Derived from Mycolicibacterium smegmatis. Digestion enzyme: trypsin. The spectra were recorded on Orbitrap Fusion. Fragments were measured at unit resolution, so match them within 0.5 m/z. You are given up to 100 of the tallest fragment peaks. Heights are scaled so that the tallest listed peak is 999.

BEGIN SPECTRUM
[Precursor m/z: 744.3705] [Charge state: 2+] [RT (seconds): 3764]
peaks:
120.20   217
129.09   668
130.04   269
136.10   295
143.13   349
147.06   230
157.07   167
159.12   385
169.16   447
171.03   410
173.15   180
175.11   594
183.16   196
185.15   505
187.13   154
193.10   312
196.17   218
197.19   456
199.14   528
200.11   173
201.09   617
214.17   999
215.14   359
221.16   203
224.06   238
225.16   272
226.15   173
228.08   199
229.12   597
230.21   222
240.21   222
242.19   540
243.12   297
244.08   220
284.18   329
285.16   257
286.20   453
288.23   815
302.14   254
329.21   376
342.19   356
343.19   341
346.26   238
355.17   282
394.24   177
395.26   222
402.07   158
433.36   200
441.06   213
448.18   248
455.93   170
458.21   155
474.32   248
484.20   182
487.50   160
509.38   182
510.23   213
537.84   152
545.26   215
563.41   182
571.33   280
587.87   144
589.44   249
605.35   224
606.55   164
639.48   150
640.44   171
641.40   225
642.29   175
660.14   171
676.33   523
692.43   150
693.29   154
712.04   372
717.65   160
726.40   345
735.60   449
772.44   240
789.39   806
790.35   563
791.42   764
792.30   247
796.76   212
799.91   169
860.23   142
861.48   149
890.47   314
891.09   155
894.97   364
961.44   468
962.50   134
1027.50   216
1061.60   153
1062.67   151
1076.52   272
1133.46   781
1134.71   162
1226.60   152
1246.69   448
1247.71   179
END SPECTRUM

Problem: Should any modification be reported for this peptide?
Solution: No, none to report.

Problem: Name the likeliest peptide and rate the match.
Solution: QLLGDAVDIDESGR (very strong)

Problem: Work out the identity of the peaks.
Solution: a2 = 214.17 | y11 = 1133.46 | y7 = 791.42 | y1 = 175.11 | b2 = 242.19 | y6 = 676.33 | y9 = 961.44 | prec-18^2 = 735.60 | y12 = 1246.69 | y8 = 890.47 | b3 = 355.17 | b2-17 = 225.16 | y10 = 1076.52 | y3-17 = 302.14 | y4 = 448.18 | y7 isotope = 792.30 | b2-18 = 224.06 | b4-17 = 395.26 | y5-18 = 545.26 | b5-17 = 510.23 | b5-18 = 509.38 | y12 isotope = 1247.71 | b4-18 = 394.24 | y1-18 = 157.07 | y9 isotope = 962.50

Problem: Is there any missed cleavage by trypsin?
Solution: None were missed.

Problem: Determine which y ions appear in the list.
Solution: y1, y4, y6, y7, y8, y9, y10, y11 and y12.